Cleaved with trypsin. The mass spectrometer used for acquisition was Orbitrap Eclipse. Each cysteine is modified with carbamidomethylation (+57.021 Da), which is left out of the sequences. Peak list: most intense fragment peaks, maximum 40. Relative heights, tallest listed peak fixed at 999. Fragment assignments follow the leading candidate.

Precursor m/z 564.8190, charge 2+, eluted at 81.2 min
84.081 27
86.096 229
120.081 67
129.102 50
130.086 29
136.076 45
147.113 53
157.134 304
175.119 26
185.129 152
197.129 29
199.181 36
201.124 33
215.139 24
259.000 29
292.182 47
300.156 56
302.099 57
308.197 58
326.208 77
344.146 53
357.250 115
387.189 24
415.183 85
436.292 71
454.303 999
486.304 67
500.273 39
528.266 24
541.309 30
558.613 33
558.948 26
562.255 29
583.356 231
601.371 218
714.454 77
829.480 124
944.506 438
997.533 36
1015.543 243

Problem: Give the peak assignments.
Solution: 147.11: y1 | 357.25: y3 | 454.30: y4 | 601.37: y5 | 714.45: y6 | 829.48: y7 | 944.51: y8 | 1015.54: y9 | 185.13: b2 | 300.16: b3 | 415.18: b4 | 528.27: b5 | 129.10: y1-H2O | 130.09: y1-NH3 | 436.29: y4-H2O | 997.53: y9-H2O | 157.13: a2 | 387.19: a4 | 500.27: a5 | 302.10: internal-ADD | 308.20: internal-PPL | 344.15: internal-DDL | 84.08: imm(K-NH3) | 86.10: imm(L/I) | 120.08: imm(F)

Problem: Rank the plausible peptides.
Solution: LADDLFPPLK - 99%

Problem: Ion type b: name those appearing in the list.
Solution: b2, b3, b4 and b5.

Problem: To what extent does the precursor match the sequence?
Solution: From the calculated m/z, 564.8186, an error of +0.7 ppm follows.

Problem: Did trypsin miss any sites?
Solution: None present.